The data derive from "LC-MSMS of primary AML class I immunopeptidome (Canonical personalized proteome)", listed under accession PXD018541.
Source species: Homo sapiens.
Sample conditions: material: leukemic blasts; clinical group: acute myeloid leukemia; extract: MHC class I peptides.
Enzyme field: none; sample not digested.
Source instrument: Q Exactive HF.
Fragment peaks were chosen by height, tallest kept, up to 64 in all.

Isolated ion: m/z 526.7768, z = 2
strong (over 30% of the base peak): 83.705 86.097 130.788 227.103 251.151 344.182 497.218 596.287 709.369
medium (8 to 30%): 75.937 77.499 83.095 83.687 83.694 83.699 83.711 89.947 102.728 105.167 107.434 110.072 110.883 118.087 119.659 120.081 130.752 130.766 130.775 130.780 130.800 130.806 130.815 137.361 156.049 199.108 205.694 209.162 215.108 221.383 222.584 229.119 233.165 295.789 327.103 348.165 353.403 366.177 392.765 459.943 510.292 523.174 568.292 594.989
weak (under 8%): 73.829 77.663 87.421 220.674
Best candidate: HLDMVLPEV
Conf.: high, 99%
Modifications: none
Mass error: +1.7 ppm
Matched intensity: 41%
Protein's organism: Homo sapiens
Order taken from the database: H1-L2, P7-E8
Explained peaks: 86.097: Imm-L/I, 110.072: Imm-H, 118.087: y1, 229.119: y2-H2O, 251.151: b2, 344.182: y3, 348.165: b3-H2O, 366.177: b3, 497.218: b4, 568.292: a5, 596.287: b5, 709.369: b6